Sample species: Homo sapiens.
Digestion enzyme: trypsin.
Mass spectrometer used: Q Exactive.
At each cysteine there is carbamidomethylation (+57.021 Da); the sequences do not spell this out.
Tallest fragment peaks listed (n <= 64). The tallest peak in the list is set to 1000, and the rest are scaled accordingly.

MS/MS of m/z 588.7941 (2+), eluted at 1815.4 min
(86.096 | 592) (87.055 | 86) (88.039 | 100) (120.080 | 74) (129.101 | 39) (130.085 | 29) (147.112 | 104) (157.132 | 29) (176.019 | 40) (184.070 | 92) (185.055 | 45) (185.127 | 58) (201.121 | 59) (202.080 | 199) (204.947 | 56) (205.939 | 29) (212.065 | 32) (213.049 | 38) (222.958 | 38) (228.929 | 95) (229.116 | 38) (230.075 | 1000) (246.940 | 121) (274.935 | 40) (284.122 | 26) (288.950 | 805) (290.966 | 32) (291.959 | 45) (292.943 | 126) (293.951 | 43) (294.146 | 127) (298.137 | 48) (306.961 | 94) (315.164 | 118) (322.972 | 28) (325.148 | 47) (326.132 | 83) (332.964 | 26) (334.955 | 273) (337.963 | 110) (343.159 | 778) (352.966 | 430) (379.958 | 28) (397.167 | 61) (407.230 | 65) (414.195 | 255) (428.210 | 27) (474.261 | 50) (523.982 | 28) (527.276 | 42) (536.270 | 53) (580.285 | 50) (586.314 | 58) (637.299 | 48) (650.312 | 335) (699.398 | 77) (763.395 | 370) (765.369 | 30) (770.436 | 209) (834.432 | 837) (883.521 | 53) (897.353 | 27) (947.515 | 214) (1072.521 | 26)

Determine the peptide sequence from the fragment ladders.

The precursor sits at m/z 588.7941 with charge 2+, so the neutral mass is 1175.574 Da.

y ladder, read from the C-terminal end, beginning with water plus a proton (19.018):
y1 147.112: +128.094 = K
y2 294.146: +147.034 = M(+15.99)
y3 407.230: +113.084 = L/I
y4 536.270: +129.040 = E
y5 650.312: +114.042 = N
y6 763.395: +113.083 = L/I
y7 834.432: +71.037 = A
y8 947.515: +113.083 = L/I
Gap from the last y ion to MH+: 229.07 = a gap that could be D + N

b ions, from the N-terminus, starting at a proton (1.007):
b2 230.075: +229.068 = a gap that could be D + N
b3 343.159: +113.084 = L/I
b4 414.195: +71.036 = A
b5 527.276: +113.081 = L/I

These singly charged ions give only part of the sequence: (229.068 Da)LALNELM[Oxidation]K. L is written for L/I.

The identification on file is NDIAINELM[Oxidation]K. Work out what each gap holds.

- ND: calculated 229.070, observed 229.068
Calculated mass 1175.586 Da; observed 1175.574 Da.

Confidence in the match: 0.99
Peak labels:
- 86.096: immonium L/I
- 87.055: a1
- 88.039: immonium D
- 129.101: y1-H2O
- 130.085: y1-NH3
- 147.112: y1
- 157.132: internal IA-CO
- 185.127: internal IA
- 201.121: internal DI-CO
- 202.080: a2
- 212.065: b2-H2O
- 213.049: b2-NH3
- 229.116: internal DI
- 230.075: b2
- 294.146: y2
- 315.164: a3
- 325.148: b3-H2O
- 326.132: b3-NH3
- 343.159: b3
- 397.167: b4-NH3
- 407.230: y3
- 414.195: b4
- 428.210: internal AINE
- 474.261: y8++
- 527.276: b5
- 536.270: y4
- 580.285: p-NH3++
- 586.314: y5-CH4SO
- 650.312: y5
- 699.398: y6-CH4SO
- 763.395: y6
- 770.436: y7-CH4SO
- 834.432: y7
- 883.521: y8-CH4SO
- 947.515: y8